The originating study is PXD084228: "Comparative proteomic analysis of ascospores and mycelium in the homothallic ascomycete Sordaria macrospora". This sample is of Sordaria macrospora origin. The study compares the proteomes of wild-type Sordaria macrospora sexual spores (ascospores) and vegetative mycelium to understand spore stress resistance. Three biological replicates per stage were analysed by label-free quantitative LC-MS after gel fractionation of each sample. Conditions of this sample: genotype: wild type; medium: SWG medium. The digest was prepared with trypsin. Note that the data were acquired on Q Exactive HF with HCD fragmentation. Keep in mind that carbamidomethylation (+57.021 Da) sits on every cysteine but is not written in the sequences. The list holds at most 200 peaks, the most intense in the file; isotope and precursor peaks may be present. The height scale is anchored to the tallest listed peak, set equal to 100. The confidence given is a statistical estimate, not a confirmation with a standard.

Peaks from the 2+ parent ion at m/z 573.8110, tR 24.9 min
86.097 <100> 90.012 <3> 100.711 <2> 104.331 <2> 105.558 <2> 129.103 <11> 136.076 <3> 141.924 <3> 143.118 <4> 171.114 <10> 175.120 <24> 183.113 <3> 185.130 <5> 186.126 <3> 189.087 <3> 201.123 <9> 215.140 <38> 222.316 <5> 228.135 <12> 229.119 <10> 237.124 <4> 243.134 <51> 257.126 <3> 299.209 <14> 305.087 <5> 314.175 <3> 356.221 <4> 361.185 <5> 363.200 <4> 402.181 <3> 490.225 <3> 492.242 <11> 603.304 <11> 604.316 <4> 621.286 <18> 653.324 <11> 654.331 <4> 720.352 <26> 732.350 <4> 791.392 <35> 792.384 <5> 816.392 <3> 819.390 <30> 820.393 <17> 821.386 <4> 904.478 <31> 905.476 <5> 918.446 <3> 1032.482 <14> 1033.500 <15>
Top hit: IEIAVEESTR, fairly confident
Modified residues: none | Formula: C48H83N13O19 | Precursor error: +12.7 ppm | Bond coverage: 7 of 9 | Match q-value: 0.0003 | Source protein: Fumarylacetoacetase-like C-terminal domain-containing protein (SMACR_02997, A0A8S8ZZJ4) | Location: 225-234 | Measured neutral mass: 1145.607 Da | Residues whose order the peaks leave open: I1-E2, S8-T9
Fragment assignments: 86.097 immonium L/I, 243.134 b2, 215.140 a2, 791.392 y7, 904.478 y8, 720.352 y6, 175.120 y1, 621.286 y5, 492.242 y4, 229.119 internal VE, 201.123 internal VE-28, 905.476 y8 13C, 185.130 internal IA, 363.200 y3, 356.221 b3, 314.175 internal EIA, 189.087 internal ST
Probable co-eluting peptide: LGGVSELEADR, 2+, precursor 573.29. Ions: 171.114 b2, 228.135 b3, 361.185 y3, 490.225 y4, 732.350 y6, 819.390 y7